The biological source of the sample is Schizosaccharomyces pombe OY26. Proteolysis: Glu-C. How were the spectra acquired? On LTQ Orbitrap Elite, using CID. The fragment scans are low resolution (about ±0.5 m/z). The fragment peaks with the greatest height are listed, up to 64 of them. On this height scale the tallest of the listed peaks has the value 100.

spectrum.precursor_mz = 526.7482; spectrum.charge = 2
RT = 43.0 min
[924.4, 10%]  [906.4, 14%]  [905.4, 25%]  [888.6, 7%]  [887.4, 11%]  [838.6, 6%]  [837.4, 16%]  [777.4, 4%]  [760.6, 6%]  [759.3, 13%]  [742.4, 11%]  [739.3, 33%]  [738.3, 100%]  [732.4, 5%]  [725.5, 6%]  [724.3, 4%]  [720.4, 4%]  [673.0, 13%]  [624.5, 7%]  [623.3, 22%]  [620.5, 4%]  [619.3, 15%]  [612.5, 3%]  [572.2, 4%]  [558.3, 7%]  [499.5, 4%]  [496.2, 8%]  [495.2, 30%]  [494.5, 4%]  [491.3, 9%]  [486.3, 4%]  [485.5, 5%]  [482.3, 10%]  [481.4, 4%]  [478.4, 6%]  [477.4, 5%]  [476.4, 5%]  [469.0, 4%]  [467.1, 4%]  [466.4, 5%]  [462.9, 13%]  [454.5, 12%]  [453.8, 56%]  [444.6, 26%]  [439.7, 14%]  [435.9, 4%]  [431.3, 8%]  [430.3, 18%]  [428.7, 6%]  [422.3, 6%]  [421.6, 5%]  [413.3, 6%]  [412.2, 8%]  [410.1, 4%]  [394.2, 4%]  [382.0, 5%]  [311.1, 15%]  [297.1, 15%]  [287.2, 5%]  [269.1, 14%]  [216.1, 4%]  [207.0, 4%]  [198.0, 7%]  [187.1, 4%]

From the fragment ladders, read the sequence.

Precursor neutral mass is 1051.482 Da (m/z 526.7482, charge state 2+).

y ladder from the C-terminus, baseline water + proton = 19.018:
y2 311.1: +292.1 = a gap (could be E + Y, in either order)
y4 495.2: +184.1 = a gap (could be A + L/I, or P + S, in either order)
y5 623.3: +128.1 = K/Q
y6 738.3: +115.0 = D
y7 837.4: +99.1 = V
y8 924.4: +87.0 = S
MH+ minus the last y ion: 128.1 = a gap (could be K/Q, or A + G, in either order)

b-ion series, N-terminus onward, starting at 1.007 (a proton):
b? 216.1: +215.1 = a gap (could be K/Q + S, or N + T, in either order)
b? 430.3: +214.2 = a gap (could be D + V, or L/I + T, in either order)
b? 558.3: +128.0 = K/Q
b? 742.4: +184.1 = a gap (could be A + L/I, or P + S, in either order)
b? 905.4: +163.0 = Y
From the end of the b ladder to the whole peptide (MH+, less water): 129.1 = E

Together the steps give <128.1>SVD(K/Q)<184.1>YE, with each open stretch written as its mass.

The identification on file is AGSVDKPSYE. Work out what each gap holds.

The gap of 128.1 is AG, calculated 128.059.
The gap of 184.1 is PS, calculated 184.085.
The peptide's calculated mass is 1051.482 Da.

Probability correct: 0.99
Fragment ions: {"738.3": "y6", "739.3": "y6 isotope", "495.2": "y4", "905.4": "b9", "623.3": "y5", "430.3": "b5", "837.4": "y7", "311.1": "y2", "297.1": "b4-18", "462.9": "y8^2+", "887.4": "b9-18", "742.4": "b8", "924.4": "y8", "482.3": "y9-18^2+", "491.3": "y9^2+", "496.2": "y4 isotope", "412.2": "b5-18", "198.0": "b3-18", "558.3": "b6", "624.5": "y5 isotope", "888.6": "b9-18 isotope", "838.6": "y7 isotope", "287.2": "a4", "724.3": "b8-18", "720.4": "y6-18", "216.1": "b3"}